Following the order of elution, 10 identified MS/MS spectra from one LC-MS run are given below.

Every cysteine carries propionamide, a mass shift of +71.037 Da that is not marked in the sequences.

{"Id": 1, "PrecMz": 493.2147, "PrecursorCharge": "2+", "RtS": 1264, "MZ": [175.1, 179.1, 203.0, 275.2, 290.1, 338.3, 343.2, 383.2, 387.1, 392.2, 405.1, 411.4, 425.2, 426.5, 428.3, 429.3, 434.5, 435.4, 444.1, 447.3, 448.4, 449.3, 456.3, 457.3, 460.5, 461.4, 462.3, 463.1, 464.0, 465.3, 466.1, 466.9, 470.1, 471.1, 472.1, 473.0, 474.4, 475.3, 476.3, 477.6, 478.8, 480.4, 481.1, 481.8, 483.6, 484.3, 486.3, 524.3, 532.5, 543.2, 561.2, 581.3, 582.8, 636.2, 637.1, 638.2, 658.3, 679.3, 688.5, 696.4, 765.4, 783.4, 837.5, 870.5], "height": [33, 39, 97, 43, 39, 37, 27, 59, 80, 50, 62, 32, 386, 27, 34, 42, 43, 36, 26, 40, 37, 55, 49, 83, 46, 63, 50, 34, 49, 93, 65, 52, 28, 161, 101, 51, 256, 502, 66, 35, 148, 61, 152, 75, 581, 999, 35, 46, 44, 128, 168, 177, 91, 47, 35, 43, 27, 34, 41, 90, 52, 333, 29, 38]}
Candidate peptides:
- SDSDGVSYR - very high, 99%
Mods: none
Formula: C39H60N12O18
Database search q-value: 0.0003
Measured neutral mass: 984.415 Da
Fragment assignments:
338.3 → y2+
425.2 → y3+
524.3 → y4+
581.3 → y5+
696.4 → y6+
783.4 → y7+
392.2 → y7++
203.0 → b2+
290.1 → b3+
405.1 → b4+
561.2 → b6+
765.4 → y7-H2O+
387.1 → b4-H2O+
444.1 → b5-H2O+
543.2 → b6-H2O+
484.3 → precursor-H2O++

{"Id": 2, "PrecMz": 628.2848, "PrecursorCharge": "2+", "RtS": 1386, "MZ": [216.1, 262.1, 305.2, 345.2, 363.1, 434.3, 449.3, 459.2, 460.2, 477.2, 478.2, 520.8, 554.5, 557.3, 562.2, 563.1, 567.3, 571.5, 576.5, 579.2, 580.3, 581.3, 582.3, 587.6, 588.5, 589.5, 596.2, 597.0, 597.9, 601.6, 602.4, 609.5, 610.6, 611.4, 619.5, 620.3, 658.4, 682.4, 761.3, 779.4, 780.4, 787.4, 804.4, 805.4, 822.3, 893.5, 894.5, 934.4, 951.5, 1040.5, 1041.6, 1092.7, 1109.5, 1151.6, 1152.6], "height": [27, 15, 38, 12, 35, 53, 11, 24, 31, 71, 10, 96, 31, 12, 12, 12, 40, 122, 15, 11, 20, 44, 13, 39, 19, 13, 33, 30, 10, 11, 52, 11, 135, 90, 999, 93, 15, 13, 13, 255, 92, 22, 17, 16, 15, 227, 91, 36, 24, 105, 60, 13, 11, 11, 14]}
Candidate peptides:
- NTM[Oxidation]NPTFEGTK - very high, 99%
Mods: oxidation on M3
Formula: C52H82N14O20S
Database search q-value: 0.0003
Measured neutral mass: 1254.555 Da
Fragment assignments:
305.2 → y3+
434.3 → y4+
581.3 → y5+
779.4 → y7+
893.5 → y8+
1040.5 → y9+
520.8 → y9++
571.5 → y10++
216.1 → b2+
363.1 → b3+
477.2 → b4+
822.3 → b7+
951.5 → b8+
459.2 → b4-H2O+
460.2 → b4-NH3+
934.4 → b8-NH3+
619.5 → precursor-H2O++
478.2 → b4+ 13C
582.3 → y5+ 13C
780.4 → y7+ 13C
894.5 → y8+ 13C
1041.6 → y9+ 13C

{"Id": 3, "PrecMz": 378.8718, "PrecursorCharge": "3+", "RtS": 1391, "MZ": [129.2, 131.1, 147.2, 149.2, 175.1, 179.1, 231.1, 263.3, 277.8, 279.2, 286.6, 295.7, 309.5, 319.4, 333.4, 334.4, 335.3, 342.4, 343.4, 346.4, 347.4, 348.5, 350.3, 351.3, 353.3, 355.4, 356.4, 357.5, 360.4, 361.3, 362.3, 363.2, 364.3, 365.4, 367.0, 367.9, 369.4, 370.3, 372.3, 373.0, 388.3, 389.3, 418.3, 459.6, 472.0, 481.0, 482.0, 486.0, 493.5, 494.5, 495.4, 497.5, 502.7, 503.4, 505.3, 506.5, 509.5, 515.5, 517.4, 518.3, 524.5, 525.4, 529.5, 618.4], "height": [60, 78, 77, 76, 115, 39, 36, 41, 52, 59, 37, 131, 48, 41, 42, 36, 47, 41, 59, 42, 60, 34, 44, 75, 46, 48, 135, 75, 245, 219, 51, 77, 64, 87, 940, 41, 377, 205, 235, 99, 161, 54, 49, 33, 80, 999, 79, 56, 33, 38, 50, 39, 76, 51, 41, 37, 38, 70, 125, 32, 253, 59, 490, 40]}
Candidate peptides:
- SSSKDIEIQK - very high, 99%
Mods: none
Formula: C47H83N13O19
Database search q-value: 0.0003
Measured neutral mass: 1133.594 Da
Fragment assignments:
388.3 → y3+
517.4 → y4+
481.0 → y8++
524.5 → y9++
175.1 → b2+
505.3 → b5+
618.4 → b6+
472.0 → y8-H2O++
372.3 → b4-H2O+
365.4 → b7-H2O++
389.3 → y3+ 13C
518.3 → y4+ 13C

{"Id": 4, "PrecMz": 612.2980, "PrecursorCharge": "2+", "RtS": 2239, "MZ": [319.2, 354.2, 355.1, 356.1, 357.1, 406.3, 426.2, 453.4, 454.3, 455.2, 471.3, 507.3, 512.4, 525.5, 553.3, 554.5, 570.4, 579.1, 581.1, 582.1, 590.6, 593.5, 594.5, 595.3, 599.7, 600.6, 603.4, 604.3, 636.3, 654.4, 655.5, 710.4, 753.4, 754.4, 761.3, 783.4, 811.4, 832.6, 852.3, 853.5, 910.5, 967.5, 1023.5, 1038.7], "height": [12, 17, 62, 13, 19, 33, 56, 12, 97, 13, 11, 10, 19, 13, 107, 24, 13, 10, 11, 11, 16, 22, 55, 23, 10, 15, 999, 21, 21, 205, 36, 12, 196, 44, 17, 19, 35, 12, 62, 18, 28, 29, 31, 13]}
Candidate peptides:
- QGADVVTFSGDK - very high, 99%
Mods: none
Formula: C52H82N14O20
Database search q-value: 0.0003
Measured neutral mass: 1222.581 Da
Fragment assignments:
406.3 → y4+
553.3 → y5+
654.4 → y6+
753.4 → y7+
967.5 → y9+
570.4 → b6+
636.3 → y6-H2O+
355.1 → b4-NH3+
454.3 → b5-NH3+
603.4 → precursor-H2O++
356.1 → b4-NH3+ 13C
455.2 → b5-NH3+ 13C
554.5 → y5+ 13C
655.5 → y6+ 13C
754.4 → y7+ 13C

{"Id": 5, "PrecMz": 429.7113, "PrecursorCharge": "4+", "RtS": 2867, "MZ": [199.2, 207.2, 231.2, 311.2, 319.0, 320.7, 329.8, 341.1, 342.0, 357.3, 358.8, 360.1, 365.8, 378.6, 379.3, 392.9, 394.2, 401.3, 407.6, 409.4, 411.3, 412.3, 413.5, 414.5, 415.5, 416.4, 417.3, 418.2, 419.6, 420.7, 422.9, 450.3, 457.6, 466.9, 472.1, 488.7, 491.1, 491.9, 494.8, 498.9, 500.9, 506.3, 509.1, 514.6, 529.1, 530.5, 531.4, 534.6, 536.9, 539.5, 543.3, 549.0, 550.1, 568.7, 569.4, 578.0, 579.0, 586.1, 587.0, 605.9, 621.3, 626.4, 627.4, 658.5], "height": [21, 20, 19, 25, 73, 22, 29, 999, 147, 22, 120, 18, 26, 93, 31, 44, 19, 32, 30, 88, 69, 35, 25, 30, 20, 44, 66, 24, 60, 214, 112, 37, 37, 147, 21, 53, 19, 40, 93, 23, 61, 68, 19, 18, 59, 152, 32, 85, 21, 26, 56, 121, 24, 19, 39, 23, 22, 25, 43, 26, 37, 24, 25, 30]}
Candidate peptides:
- AYRDDYDTPISSGKK - very high, 99%
Mods: none
Formula: C74H114N20O27
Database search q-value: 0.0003
Measured neutral mass: 1714.816 Da
Fragment assignments:
358.8 → y7++
409.4 → y8++
466.9 → y9++
494.8 → y13+++
621.3 → b5+

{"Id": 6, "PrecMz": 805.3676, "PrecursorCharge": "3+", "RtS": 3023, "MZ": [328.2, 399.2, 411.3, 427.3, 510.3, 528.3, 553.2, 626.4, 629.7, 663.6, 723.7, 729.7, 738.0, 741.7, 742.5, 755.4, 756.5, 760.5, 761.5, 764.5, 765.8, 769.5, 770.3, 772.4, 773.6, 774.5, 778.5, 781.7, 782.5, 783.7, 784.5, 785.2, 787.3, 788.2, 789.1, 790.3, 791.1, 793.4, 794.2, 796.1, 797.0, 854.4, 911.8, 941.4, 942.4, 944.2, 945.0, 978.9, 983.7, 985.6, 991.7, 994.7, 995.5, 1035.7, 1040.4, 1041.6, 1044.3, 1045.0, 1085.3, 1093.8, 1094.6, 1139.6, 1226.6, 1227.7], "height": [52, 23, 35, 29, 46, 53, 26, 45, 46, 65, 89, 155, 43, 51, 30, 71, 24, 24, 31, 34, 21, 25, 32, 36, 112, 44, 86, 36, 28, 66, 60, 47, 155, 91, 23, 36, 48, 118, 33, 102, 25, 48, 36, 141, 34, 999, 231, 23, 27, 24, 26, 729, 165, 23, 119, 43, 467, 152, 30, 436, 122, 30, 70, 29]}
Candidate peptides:
- VEVVTPEDYM[Oxidation]GDVM[Oxidation]GDLNSRR - high, 90%
Mods: oxidation on M10 and oxidation on M14
Formula: C99H160N28O38S2
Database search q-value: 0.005
Measured neutral mass: 2413.081 Da
Fragment assignments:
760.5 → y6+
773.6 → y13++
944.2 → y16++
994.7 → y17++
1044.3 → y18++
1093.8 → y19++
729.7 → y19+++
328.2 → b3+
427.3 → b4+
528.3 → b5+
723.7 → y19-H2O+++ or y19-NH3+++

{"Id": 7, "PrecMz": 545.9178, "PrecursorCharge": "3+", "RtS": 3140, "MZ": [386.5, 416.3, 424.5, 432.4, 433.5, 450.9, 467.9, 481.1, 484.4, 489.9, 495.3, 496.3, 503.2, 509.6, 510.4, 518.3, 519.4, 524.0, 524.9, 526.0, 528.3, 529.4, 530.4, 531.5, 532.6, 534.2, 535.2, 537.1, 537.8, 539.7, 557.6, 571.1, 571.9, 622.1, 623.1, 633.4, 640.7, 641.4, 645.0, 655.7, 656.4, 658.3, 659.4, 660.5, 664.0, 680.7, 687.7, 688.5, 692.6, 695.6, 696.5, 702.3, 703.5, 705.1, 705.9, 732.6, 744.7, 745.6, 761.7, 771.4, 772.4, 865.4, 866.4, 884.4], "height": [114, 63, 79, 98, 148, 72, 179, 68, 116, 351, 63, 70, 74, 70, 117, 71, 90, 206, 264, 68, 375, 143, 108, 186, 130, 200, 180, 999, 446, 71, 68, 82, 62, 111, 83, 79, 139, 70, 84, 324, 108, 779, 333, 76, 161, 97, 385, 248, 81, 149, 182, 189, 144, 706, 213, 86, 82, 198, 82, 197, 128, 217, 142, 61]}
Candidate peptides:
- NHYASEYIYNAYK - very high, 99%
Mods: none
Formula: C76H102N18O23
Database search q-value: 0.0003
Measured neutral mass: 1634.732 Da
Fragment assignments:
495.3 → y4+
658.3 → y5+
771.4 → y6+
386.5 → y6++
467.9 → y7++
761.7 → y12++
702.3 → b6+
865.4 → b7+
433.5 → b7++
489.9 → b8++
664.0 → b11++
745.6 → b12++
659.4 → y5+ 13C
772.4 → y6+ 13C
866.4 → b7+ 13C

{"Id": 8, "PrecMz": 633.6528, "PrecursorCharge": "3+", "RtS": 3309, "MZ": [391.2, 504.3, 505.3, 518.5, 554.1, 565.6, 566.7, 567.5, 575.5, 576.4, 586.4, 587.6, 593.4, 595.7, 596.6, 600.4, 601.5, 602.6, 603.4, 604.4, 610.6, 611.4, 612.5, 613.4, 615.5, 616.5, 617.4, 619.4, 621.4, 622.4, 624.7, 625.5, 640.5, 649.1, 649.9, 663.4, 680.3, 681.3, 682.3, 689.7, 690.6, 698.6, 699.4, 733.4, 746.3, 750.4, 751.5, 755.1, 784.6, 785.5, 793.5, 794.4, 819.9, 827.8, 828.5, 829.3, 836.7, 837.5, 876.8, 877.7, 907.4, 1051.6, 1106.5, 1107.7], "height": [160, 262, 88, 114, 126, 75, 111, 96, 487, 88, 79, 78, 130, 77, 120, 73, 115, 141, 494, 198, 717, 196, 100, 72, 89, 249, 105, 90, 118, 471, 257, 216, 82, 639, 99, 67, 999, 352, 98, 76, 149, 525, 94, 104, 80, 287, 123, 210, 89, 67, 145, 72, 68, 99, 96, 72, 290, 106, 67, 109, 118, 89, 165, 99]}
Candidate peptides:
- LNYIVFNQNISNM[Oxidation]ANK - very high, 99%
Mods: oxidation on M13
Formula: C83H131N23O26S
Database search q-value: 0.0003
Measured neutral mass: 1897.937 Da
Fragment assignments:
593.4 → y5+
680.3 → y6+
793.5 → y7+
907.4 → y8+
518.5 → y9++
575.5 → y10++
649.1 → y11++
698.6 → y12++
755.1 → y13++
836.7 → y14++
391.2 → b3+
504.3 → b4+
603.4 → b5+
750.4 → b6+
1106.5 → b9+
554.1 → b9++
610.6 → b10++
784.6 → b13++
819.9 → b14++
663.4 → y6-NH3+
586.4 → b5-NH3+
733.4 → b6-NH3+
601.5 → b10-H2O++
505.3 → b4+ 13C
604.4 → b5+ 13C
681.3 → y6+ 13C
751.5 → b6+ 13C
794.4 → y7+ 13C
1107.7 → b9+ 13C

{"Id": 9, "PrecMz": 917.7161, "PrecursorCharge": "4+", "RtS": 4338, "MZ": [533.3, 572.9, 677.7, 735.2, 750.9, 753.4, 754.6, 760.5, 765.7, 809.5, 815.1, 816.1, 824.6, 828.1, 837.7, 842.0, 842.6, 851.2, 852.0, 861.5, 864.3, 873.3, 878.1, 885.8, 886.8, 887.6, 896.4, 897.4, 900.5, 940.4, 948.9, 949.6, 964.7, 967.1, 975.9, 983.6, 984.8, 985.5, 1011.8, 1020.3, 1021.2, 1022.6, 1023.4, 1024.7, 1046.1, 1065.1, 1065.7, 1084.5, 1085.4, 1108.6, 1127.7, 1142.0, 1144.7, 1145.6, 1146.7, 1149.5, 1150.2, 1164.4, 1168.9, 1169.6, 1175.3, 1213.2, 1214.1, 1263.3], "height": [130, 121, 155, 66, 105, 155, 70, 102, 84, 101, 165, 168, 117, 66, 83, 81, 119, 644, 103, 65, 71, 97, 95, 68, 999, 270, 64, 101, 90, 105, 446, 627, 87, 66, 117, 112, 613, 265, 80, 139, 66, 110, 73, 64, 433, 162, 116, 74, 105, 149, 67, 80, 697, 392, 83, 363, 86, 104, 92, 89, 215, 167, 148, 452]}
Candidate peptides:
- AGEAKEEVVEETVEEAAPVSEAAVVPVSTGVAGETVK - high, 90%
Mods: none
Formula: C157H259N39O61
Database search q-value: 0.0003
Measured neutral mass: 3666.835 Da
Fragment assignments:
533.3 → y5+
760.5 → y8+
861.5 → y9+
1144.7 → y12+
572.9 → y12++
900.5 → y19++
948.9 → y20++
1020.3 → y22++
1084.5 → y23++
1149.5 → y24++
750.9 → b14++
886.8 → b17++
1213.2 → b24++
1127.7 → y12-NH3+
896.4 → b9-NH3+
851.2 → y18++ or b16++
984.8 → y21++ or b19++
1145.6 → y12+ 13C

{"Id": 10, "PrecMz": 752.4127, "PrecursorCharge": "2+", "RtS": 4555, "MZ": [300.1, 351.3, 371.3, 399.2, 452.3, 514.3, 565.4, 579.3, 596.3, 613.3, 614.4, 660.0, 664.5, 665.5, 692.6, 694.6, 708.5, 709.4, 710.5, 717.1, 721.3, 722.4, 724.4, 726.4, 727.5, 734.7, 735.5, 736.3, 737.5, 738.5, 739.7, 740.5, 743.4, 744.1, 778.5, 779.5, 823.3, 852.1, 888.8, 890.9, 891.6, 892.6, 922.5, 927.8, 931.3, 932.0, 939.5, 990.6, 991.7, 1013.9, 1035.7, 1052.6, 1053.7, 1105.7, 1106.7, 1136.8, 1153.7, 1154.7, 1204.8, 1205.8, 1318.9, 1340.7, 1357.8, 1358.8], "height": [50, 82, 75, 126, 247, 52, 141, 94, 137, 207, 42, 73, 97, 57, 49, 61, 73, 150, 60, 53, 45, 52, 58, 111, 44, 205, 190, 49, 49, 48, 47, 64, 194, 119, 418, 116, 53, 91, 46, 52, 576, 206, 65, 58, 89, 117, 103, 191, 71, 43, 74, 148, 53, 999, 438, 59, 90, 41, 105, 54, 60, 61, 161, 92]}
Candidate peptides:
- ANNVDVLNVLTGFK - very high, 99%
Mods: none
Formula: C67H110N18O21
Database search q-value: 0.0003
Measured neutral mass: 1502.811 Da
Fragment assignments:
351.3 → y3+
452.3 → y4+
565.4 → y5+
664.5 → y6+
778.5 → y7+
891.6 → y8+
990.6 → y9+
1105.7 → y10+
1204.8 → y11+
1318.9 → y12+
660.0 → y12++
717.1 → y13++
300.1 → b3+
399.2 → b4+
514.3 → b5+
613.3 → b6+
726.4 → b7+
939.5 → b9+
1052.6 → b10+
1153.7 → b11+
1357.8 → b13+
596.3 → b6-NH3+
708.5 → b7-H2O+
709.4 → b7-NH3+
922.5 → b9-NH3+
1035.7 → b10-NH3+
1136.8 → b11-NH3+
1340.7 → b13-NH3+
371.3 → a4+
743.4 → precursor-H2O++
614.4 → b6+ 13C
710.5 → b7-NH3+ 13C
727.5 → b7+ 13C
779.5 → y7+ 13C
892.6 → y8+ 13C
991.7 → y9+ 13C
1053.7 → b10+ 13C
1106.7 → y10+ 13C
1154.7 → b11+ 13C
1205.8 → y11+ 13C
1358.8 → b13+ 13C

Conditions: The sample analysed here came from Clostridioides difficile 630. The study establishes 15N metabolic labeling for relative protein quantification in Clostridioides difficile 630Δerm. Cytosolic proteomes of cells grown in complex medium (BHI) and two minimal media (CDMM, CDCM), harvested in late exponential and early stationary phase in biological triplicates, were spiked with a 15N-labelled heavy standard and compared with label-free quantification (NSAF, LFQ). Experimental condition: strain: 630Δerm; material: cells; extract: cytosolic protein fraction; medium: brain heart infusion (BHI) complex medium; time: late exponential phase; internal standard: 15N-labelled cells grown on 15N-CDCM. Protein cleavage by trypsin. Instrument = LTQ Orbitrap Velos; fragmentation = CID. Fragment m/z values are accurate only to about 0.5.